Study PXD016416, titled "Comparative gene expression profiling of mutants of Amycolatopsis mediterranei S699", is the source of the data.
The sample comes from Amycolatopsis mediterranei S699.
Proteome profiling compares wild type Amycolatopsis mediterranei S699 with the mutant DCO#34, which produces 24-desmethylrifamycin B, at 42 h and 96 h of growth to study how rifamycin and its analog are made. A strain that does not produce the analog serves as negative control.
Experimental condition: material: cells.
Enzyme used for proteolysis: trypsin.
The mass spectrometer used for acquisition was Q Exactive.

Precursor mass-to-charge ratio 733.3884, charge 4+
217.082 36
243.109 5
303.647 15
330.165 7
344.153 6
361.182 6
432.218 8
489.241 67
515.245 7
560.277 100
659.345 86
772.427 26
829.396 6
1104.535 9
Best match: SELNATAAALLGLLHDGPATGGQLVAGAGER - probable, 90%
Modifications: none | Monoisotopic mass: 2929.5257 Da | Mass error: -0.4 ppm | Matched intensity: 94% | Cleavages seen: 10 of 30 | Protein match: PadR family transcriptional regulator (RAM_06340, A0A9R0NSF9) | Position in protein: 2-32 | Precursor neutral mass: 2929.524 Da | Order taken from the database: S1-E2, N4-A5, T6-A9, L10-Q23, G29-R31
Ion assignments: {"217.08": "b2", "243.11": "int. GGQ", "330.17": "b3", "344.15": "y3-NH3", "361.18": "y3", "432.22": "y4", "489.24": "y5", "515.25": "b5", "560.28": "y6", "659.35": "y7", "772.43": "y8", "829.40": "b9"}